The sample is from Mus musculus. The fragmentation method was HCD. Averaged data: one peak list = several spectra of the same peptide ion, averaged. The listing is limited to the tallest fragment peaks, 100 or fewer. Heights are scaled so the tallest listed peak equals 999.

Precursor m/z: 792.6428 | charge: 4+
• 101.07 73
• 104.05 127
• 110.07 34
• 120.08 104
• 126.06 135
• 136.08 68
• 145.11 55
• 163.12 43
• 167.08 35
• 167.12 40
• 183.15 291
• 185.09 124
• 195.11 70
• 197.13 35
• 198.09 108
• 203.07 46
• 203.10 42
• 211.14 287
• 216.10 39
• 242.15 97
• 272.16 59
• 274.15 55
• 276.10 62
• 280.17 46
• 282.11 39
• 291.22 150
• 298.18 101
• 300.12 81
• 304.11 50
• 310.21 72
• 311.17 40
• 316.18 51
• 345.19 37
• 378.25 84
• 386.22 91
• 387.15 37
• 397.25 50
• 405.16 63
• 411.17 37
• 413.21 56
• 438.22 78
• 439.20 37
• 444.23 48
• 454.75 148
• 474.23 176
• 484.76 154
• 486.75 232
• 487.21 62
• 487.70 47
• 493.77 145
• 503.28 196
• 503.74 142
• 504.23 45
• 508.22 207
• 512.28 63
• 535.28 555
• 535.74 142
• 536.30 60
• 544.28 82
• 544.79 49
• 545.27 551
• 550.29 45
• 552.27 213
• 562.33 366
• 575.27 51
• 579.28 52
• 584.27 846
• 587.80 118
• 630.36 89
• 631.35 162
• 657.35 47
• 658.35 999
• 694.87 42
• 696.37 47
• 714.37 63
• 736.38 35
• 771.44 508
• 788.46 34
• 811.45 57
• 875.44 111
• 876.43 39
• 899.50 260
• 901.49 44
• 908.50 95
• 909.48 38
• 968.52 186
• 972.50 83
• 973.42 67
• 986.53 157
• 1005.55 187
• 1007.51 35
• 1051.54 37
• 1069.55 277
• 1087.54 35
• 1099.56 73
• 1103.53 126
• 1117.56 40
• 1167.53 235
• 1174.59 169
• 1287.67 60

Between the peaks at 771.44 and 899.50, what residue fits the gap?
Between the peaks lies a gap of 128.06, matching glutamine (Q), for which the residue mass is 128.06.

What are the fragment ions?
Imm-Q	101.07
Imm-M	104.05
whole tag	145.11
int(SP-H2O)	167.08
int(PP-CO)	167.12
int(PI-CO)	183.15
int(SP)	185.09
int(PP)	195.11
int(VP)	197.13
int(QS-H2O)	198.09
int(DS)	203.07
int(TT)	203.10
int(PI)	211.14
int(QS)	216.10
int(LQ)	242.15
int(GLT)	272.16
b1	274.15
int(SMG)	276.10
int(SPI-H2O)	280.17
int(DSP-H2O)	282.11
y1	291.22
int(SPI)	298.18
int(DSP)	300.12
int(TDS)	304.11
int(PIV)	310.21
y5-H3PO4²⁺	316.18
b2	345.19
y2	378.25
int(SPIV)	397.25
int(TTDS)	405.16
int(DSPI)	413.21
y7-H3PO4²⁺	438.22
int(PPPM[Oxidation])	439.20
b3	474.23
y8-H3PO4²⁺	486.75
y7²⁺	487.21
y7²⁺ isotope	487.70
y8-CH4SO²⁺	503.74
y9-H3PO4²⁺	535.28
y8²⁺	535.74
b4	545.27
y9-CH4SO²⁺	552.27
y4	562.33
y9-H2O²⁺	575.27
y9²⁺	584.27
a5	630.36
y5-H3PO4	631.35
b5	658.35
b6	771.44
y7-H3PO4	875.44
y7-H3PO4 isotope	876.43
b7	899.50
b8-H2O	968.52
y8-H3PO4	972.50
y7	973.42
b8	986.53
y9-H3PO4	1069.55
b9-H2O	1099.56
y9-CH4SO	1103.53
y9	1167.53
b10	1174.59
b11	1287.67

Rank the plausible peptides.
[iTRAQ4plex]-EAEALLQSMGLTTDSPIVPPPM[Oxidation]S[Phospho]PSSK[iTRAQ4plex]
P(correct): 0.99
Other possibilities: none